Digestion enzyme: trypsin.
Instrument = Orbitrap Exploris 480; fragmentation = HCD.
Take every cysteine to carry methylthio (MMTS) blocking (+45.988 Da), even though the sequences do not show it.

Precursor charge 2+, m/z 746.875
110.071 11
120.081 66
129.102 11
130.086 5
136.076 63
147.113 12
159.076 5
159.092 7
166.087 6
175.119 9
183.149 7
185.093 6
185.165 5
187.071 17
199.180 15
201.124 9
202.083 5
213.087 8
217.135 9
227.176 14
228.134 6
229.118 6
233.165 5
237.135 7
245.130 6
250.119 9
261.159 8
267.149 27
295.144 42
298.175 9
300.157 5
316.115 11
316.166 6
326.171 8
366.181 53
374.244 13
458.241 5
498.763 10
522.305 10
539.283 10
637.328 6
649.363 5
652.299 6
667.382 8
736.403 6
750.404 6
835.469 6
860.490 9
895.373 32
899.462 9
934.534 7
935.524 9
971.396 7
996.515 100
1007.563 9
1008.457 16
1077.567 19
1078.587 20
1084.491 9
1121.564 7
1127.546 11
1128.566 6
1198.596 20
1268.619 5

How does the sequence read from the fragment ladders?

The precursor ion (m/z 746.875, charge 2+) has a neutral mass of 1491.735 Da.

From the C-terminus, the y series, with water plus one proton (19.018) as its origin:
y1 175.119: +156.101 = R
y 522.305: +347.186 = a gap that this step does not resolve
y 637.328: +115.023 = D
y 736.403: +99.075 = V
y 899.462: +163.059 = Y
y 996.515: +97.053 = P
y 1127.546: +131.031 = M
y 1198.596: +71.050 = A
Beyond the last y ion, up to the whole peptide (MH+): 294.15 = tentatively F + F

b ions: N-terminus first, starting mass one proton (1.007):
b2 295.144: +294.137 = tentatively F + F
b3 366.181: +71.037 = A

Together the steps give {294.137}AMPYVD{347.186}R, with each open stretch written as its mass.

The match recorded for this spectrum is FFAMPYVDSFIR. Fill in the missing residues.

294.137: FF, 294.137 by calculation
347.186: SFI, 347.185 by calculation
Total: 1491.722 Da calculated, 1491.735 Da from the precursor.

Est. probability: 0.99
Fragment ions: y1 (175.119) | y4 (522.305) | y5 (637.328) | y6 (736.403) | y7 (899.462) | y8 (996.515) | y8^2+ (498.763) | y9 (1127.546) | y10 (1198.596) | b2 (295.144) | b3 (366.181) | a2 (267.149) | internal FI-CO (233.165) | internal FI (261.159) | immonium F (120.081) | immonium Y (136.076)